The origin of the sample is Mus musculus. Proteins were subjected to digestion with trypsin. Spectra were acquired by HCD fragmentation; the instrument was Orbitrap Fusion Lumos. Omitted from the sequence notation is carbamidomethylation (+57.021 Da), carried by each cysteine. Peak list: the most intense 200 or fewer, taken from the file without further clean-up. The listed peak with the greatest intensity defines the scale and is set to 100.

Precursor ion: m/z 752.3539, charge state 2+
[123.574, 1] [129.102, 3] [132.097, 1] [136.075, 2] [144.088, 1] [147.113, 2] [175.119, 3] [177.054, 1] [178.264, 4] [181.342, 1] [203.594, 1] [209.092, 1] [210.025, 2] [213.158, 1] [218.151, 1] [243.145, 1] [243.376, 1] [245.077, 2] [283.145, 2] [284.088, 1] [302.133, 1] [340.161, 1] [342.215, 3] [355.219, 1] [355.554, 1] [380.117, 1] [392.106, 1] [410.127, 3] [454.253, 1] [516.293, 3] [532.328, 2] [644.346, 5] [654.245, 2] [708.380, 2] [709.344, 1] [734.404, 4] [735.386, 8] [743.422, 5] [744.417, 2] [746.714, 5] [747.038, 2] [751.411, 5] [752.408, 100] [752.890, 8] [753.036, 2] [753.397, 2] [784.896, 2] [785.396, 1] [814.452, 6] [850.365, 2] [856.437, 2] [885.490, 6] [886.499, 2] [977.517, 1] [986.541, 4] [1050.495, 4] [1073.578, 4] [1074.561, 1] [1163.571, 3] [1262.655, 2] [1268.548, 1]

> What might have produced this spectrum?
EGDESTAAVQGNGLR [99%]

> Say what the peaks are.
y1 175.119, y5 516.293, y6 644.346, y7 743.422, y8 814.452, y9 885.490, y10 986.541, y11 1073.578, b3-H2O 284.088, y9 13C 886.499